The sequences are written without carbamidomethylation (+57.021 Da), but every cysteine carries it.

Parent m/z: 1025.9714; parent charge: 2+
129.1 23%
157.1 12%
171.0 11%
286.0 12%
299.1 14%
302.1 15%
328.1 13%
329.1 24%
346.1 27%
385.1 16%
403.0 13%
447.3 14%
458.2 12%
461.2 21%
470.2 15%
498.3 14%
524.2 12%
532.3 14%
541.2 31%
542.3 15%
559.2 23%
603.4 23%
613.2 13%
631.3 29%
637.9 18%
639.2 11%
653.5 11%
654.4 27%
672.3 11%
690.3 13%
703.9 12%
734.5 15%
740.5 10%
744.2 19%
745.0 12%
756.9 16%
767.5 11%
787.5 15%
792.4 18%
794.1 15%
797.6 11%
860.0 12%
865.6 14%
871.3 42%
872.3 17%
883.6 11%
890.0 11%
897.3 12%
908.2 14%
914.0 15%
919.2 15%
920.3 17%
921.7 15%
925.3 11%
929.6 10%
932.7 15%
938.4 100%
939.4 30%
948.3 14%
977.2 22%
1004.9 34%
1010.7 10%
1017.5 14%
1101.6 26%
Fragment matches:
ion	m/z
a1 or y1-H2O	129.1
b1	157.1
y3-H2O	328.1
b3	329.1
y3	346.1
b4	458.2
y4	461.2
y5	532.3
b5-H2O	541.2
b5-H2O M+1	542.3
b5	559.2
y6	603.4
b6-H2O	654.4
b6	672.3
y12++	690.3
y7	740.5
b7	787.5
y14++	797.6
y9	938.4
y9 M+1	939.4
y10	1101.6
Putative IDs: {"(carb)-LGDETLDYYPTHAADQAK": "80%"}
Measured neutral mass: 2049.928 Da

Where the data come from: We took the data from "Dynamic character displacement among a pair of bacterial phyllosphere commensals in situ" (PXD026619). Species listed for the study: Rhizobium sp. Leaf68 and Sphingomonas sp. Leaf257. Proteins were cut into peptides with trypsin. Spectra were recorded on Orbitrap Fusion using HCD fragmentation. Fragment tolerance: 0.5 m/z.